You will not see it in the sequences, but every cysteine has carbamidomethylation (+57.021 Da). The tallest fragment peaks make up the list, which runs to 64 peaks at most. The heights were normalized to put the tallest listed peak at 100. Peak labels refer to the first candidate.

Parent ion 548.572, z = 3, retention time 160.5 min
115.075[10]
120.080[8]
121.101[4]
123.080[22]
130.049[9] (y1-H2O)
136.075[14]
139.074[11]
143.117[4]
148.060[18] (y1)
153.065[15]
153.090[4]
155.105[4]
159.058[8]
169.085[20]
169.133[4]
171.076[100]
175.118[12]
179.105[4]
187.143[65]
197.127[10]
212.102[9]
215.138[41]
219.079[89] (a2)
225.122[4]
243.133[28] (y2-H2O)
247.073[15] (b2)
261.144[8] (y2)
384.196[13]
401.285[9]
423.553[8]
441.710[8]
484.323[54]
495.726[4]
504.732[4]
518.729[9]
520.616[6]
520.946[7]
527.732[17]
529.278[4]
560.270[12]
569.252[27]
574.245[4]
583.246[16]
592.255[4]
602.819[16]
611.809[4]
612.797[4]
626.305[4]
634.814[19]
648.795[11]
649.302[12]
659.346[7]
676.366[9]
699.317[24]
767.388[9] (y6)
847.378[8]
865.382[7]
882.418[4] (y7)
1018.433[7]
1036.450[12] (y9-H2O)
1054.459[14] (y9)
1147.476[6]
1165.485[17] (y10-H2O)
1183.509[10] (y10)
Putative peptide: DMTLEGDDLILEIE with a calcium ion in place of two protons (+37.947 Da); the site is not settled
Confidence: 90%
Runners-up: nothing close

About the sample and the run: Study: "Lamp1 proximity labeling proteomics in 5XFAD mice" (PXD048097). Origin (species): Mus musculus. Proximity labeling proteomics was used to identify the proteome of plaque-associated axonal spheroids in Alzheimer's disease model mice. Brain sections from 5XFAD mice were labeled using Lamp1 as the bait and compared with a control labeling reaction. The peptides result from digestion with trypsin. Recorded with HCD fragmentation (instrument: Q Exactive).